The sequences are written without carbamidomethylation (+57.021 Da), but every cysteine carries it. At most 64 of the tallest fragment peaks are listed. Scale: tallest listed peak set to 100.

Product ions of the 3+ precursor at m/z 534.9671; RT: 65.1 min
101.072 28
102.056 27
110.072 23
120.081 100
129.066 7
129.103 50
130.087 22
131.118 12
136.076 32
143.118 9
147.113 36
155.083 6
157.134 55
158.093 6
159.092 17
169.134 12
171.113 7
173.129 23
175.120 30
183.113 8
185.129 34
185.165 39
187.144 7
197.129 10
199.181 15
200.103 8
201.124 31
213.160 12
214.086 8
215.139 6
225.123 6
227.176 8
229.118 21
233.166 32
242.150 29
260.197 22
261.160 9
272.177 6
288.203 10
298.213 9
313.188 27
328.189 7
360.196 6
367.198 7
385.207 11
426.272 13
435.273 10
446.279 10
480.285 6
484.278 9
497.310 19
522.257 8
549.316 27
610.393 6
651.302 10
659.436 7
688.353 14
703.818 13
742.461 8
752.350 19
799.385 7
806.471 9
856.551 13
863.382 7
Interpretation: ALLQAILQTEDM[+15.9949]LK (99%)
PTMs: oxidation on M12
Elemental formula: C70H123N17O23S
Error: +6.0 ppm
Cleavages seen: 10 of 13
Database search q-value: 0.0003
Protein match: Desmoplakin (DSP, P15924)
Position in protein: 772-785
Order not shown by the fragments: A1-L2, L7-Q8, D11-M12
Identified fragments: 157.134 a2, 129.103 y1-H2O, 147.113 y1, 185.129 b2, 101.072 imm Q, 102.056 imm E, 313.188 int. LQA, 260.197 y2, 130.087 y1-NH3, 752.350 y6, 497.310 b5, 688.353 y6-CH4SO, 426.272 b4, 651.302 y5, 298.213 b3, 522.257 y4, 863.382 y7-NH3, 610.393 b6, 480.285 b5-NH3

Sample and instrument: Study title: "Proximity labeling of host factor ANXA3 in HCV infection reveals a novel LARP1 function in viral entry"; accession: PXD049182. Sample details: organism: Homo sapiens; hepatitis C virus; strain: Huh7.5; material: cell lysate streptavidin pull-down; extract: biotinylated proteins, streptavidin enrichment, in-gel trypsin digest. Protease: trypsin. Spectra were recorded on Q Exactive using HCD fragmentation.